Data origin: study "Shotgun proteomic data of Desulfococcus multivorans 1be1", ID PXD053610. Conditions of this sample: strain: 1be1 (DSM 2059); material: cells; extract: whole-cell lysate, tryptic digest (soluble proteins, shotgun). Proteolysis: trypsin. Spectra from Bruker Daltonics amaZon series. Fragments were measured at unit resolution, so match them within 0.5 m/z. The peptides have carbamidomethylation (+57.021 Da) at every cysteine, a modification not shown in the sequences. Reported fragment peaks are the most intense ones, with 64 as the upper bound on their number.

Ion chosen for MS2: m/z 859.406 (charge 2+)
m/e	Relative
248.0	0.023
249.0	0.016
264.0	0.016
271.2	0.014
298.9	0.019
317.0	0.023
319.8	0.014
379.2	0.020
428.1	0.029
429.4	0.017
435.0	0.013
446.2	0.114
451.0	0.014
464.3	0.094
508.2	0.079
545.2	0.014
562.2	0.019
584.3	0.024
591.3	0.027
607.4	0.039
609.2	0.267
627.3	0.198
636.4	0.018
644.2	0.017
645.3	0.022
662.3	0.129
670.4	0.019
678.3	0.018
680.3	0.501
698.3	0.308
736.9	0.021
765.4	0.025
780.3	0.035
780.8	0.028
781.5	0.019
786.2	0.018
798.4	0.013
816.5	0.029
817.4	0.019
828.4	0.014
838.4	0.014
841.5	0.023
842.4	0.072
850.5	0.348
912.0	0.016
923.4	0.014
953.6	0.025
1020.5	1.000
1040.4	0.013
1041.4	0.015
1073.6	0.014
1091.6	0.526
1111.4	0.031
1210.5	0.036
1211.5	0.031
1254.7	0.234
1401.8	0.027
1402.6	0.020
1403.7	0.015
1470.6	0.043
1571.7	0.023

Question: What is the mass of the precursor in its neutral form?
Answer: Neutral mass: 1716.797 Da; formula: (m/z − 1.00728) × 2.

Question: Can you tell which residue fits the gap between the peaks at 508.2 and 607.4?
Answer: Gap: 99.2 | Match: valine (V) | Residue mass: 99.1

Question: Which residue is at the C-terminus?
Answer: Lysine, written K.

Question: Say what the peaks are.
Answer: 248.0 [y2]; 379.2 [y3]; 508.2 [y4]; 607.4 [y5]; 678.3 [y6]; 765.4 [y7]; 1020.5 [y10]; 1091.6 [y11]; 1254.7 [y12]; 1401.8 [y13]; 736.9 [y14++]; 780.3 [y15++]; 317.0 [b4]; 464.3 [b5]; 627.3 [b6]; 698.3 [b7]; 953.6 [b10]; 1111.4 [b12]; 1210.5 [b13]; 1470.6 [b15]; 1571.7 [b16]; 446.2 [b5-H2O]; 609.2 [b6-H2O]; 680.3 [b7-H2O]; 850.5 [prec-H2O++]; 1211.5 [b13 iso1]

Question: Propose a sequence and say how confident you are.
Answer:
* TGSAFYAPASSAVEMTK	99%

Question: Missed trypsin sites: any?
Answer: No, none.

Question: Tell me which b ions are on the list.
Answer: b4, b5, b6, b7, b10, b12, b13, b15 and b16.

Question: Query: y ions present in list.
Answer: y2, y3, y4, y5, y6, y7, y10, y11, y12, y13, y14 and y15.